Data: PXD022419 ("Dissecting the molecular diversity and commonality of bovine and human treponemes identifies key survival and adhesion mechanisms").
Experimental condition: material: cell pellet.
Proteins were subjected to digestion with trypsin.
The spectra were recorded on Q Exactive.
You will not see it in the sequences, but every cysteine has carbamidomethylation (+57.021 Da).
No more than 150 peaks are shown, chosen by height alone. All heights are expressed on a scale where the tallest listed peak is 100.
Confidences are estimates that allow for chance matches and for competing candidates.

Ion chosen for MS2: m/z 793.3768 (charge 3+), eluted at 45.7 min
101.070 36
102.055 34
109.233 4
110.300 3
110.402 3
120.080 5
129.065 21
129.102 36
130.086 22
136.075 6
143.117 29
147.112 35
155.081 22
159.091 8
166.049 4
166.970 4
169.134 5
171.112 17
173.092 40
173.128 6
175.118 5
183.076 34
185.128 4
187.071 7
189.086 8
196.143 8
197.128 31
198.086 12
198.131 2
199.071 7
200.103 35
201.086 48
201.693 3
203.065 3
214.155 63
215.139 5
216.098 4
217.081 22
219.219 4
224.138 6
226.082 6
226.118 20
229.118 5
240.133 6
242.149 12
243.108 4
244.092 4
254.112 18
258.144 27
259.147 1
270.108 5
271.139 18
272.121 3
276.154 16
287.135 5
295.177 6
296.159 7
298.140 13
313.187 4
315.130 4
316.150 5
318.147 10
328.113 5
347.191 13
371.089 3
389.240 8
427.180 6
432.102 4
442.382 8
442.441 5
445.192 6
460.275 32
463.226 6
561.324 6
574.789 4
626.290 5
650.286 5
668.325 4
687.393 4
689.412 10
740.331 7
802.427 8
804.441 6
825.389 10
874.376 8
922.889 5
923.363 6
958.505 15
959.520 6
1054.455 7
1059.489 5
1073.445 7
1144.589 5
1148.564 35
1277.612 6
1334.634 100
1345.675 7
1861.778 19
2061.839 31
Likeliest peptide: EAAQSELDSLGESEQDKTALEK
Probability correct: 99%
Modifications: none; Elemental formula: C97H160N26O43; Calculated monoisotopic mass: 2377.1133 Da; Precursor error: -2.0 ppm; Share of listed intensity explained: 48%; Backbone bonds with an ion: 13 of 21; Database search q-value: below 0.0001; Observed mass: 2377.109 Da
Annotation: immonium Q at 101.070, a1+ at 102.055, y1-H2O+ at 129.102, y1-NH3+ at 130.086, y1+ at 147.112, a2+ at 173.092, b2-H2O+ at 183.076, b2+ at 201.086, b3-H2O+ at 254.112, y2-H2O+ at 258.144, y2-H2O+ iso1 at 259.147, int AAQ at 271.139, b3+ at 272.121, y2+ at 276.154, int AQS at 287.135, int LDS-H2O at 298.140, int LDS at 316.150, y3+ at 389.240, int SELD at 445.192, y4+ at 460.275, y5+ at 561.324, y10++ at 574.789, y6+ at 689.412, y7+ at 804.441, y15++ at 825.389, y10+ at 1148.564, y11+ at 1277.612, y12+ at 1334.634